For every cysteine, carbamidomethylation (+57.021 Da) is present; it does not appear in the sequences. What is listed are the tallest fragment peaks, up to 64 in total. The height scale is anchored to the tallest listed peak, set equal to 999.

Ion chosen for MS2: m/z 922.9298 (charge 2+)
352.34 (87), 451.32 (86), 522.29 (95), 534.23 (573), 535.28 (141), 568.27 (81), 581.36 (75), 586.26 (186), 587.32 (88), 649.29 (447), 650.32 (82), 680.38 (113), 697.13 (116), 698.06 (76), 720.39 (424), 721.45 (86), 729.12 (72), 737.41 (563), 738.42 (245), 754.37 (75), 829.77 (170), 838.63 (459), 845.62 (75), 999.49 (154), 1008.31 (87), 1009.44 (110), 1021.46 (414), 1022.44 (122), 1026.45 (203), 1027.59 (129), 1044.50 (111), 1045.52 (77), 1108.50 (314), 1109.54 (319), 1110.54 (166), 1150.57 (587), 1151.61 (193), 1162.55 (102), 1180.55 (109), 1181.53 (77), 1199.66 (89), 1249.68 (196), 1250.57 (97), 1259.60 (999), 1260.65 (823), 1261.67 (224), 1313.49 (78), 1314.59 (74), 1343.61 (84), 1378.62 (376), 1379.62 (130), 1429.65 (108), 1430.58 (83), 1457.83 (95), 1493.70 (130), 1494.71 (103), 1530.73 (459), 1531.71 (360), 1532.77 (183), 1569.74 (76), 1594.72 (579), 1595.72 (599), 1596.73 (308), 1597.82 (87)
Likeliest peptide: HITSM[Oxidation]PYFDGYQLEK
Confidence in the match: very high
Modified residues: oxidation on M5 | Elemental formula: C84H121N19O26S | Mass error: -0.0 ppm | Intensity explained: 38% | Backbone bonds with an ion: 9 of 14 | From protein: PLD phosphodiesterase domain-containing protein (B9G79_12495, A0A1Z3NA63) | Position in protein: 554-568 | Taxon: Bdellovibrio bacteriovorus | Neutral mass: 1843.845 Da | Residues whose order the peaks leave open: H1-I2, S4-M5, F8-D9, Y11-Q12, E14-K15
Matched peaks: y10 (1259.60) | y10 isotope (1260.65) | y13 isotope (1595.72) | y13 (1594.72) | y6 (737.41) | b9 (1108.50) | y6 isotope (738.42) | b5 (586.26) | y8 (999.49) | y12 (1493.70) | y5 (680.38) | y12 isotope (1494.71) | y9 (1162.55) | b5 isotope (587.32) | b3 (352.34) | b5-H2O (568.27) | b13 (1569.74) | y14-H2O^2+ (845.62) | b12^2+ (729.12)

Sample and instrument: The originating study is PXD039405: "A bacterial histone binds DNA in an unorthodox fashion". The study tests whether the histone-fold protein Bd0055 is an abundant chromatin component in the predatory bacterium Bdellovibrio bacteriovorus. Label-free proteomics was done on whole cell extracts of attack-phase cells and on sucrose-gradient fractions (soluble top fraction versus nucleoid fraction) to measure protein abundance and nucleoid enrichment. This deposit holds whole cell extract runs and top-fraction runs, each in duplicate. Recorded for this sample: organism: Bdellovibrio bacteriovorus; material: cells; extract: sucrose gradient top fraction (soluble cytosolic proteins); method: LTQ Orbitrap Velos, CID, 120 min stepped gradient. enzyme=trypsin. Acquired with CID fragmentation. Fragments were measured at unit resolution, so match them within 0.5 m/z.